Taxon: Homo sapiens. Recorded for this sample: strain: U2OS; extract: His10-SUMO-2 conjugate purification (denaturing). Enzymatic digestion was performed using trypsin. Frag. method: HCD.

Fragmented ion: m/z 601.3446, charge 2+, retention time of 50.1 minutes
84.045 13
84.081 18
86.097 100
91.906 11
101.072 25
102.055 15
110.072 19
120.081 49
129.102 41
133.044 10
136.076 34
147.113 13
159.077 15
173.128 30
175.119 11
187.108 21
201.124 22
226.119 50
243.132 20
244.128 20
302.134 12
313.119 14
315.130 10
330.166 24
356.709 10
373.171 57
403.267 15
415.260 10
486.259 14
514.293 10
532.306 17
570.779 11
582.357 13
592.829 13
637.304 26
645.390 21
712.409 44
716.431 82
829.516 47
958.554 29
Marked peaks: y1 +K 147.113 | y3 +QK 403.267 | y4 +E 532.306 | y5 +I 645.390 | y6 +A 716.431 | y7 +I 829.516 | y7²⁺ 415.260 | y8 +E 958.554 | b2 +[Carbamyl]-SL 244.128 | b3 +E 373.171 | b4 +I 486.259 | y1-H2O 129.102 | y4-H2O 514.293 | b2-H2O 226.119 | prec-NH3²⁺ 592.829 | int LE 243.132 | immonium E-H2O 84.045 | immonium K-NH3 84.081 | immonium L/I 86.097 | immonium Q 101.072 | immonium E 102.055
Likeliest peptide: [Carbamyl]-SLEIAIEQKK - almost certain
Mods: carbamylation on the N-terminus; Mass error: +2.7 ppm; Backbone bonds with an ion: 7 of 9; Taxon: Homo sapiens